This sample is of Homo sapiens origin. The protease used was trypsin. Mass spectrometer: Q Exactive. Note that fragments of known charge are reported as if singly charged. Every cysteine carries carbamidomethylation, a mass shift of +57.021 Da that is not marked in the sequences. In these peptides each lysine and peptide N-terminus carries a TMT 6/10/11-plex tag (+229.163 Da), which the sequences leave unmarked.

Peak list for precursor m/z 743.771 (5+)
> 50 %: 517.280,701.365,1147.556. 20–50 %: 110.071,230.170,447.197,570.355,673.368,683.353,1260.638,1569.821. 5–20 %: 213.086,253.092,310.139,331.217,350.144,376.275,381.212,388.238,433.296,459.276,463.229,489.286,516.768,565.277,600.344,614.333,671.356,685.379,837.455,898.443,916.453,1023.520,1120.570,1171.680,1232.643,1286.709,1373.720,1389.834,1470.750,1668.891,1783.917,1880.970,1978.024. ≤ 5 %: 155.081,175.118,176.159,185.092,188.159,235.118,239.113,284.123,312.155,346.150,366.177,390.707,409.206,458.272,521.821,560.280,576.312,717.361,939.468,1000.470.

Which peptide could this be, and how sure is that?
TGEPSPPHDILHEPPDVVS(+79.97)DDEKDHGK
Estimated probability: 0.99
Other possibilities: none

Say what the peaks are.
376.275 -> y1+ +K, 433.296 -> y2+ +G, 570.355 -> y3+ +H, 685.379 -> y4+ +D, 521.821 -> y5++ +K, 1171.680 -> y6+ +E, 1286.709 -> y7+ +D, 331.217 -> b1+ +T, 388.238 -> b2+ +G, 517.280 -> b3+ +E, 614.333 -> b4+ +P, 701.365 -> b5+ +S, 516.768 -> b8++ +PPH, 1147.556 -> b9+ +D, 1260.638 -> b10+ +I, 1373.720 -> b11+ +L, 1470.750 -> y9-H3PO4+, 1569.821 -> y10-H3PO4+, 1668.891 -> y11-H3PO4+, 1783.917 -> y12-H3PO4+, 1880.970 -> y13-H3PO4+, 1978.024 -> y14-H3PO4+, 565.277 -> b9-H2O++, 489.286 -> a3+, 673.368 -> a5+, 1232.643 -> a10+, 185.092 -> PS internal, 213.086 -> PD internal, 235.118 -> PH internal, 253.092 -> HD internal, 284.123 -> GEP internal, 310.139 -> PPD internal, 312.155 -> PDV internal, 350.144 -> PHD internal, 366.177 -> HDI internal, 409.206 -> PPDV internal, 447.197 -> PPHD internal, 463.229 -> PHDI internal, 560.280 -> PPHDI internal, 576.312 -> PHDIL internal, 717.361 -> DDEK internal, 110.071 -> immonium H, 230.170 -> cleaved tag

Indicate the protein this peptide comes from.
RalA-binding protein 1 (RALBP1, Q15311), residues 44 to 70.

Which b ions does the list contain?
b1, b2, b3, b4, b5, b8, b9, b10 and b11.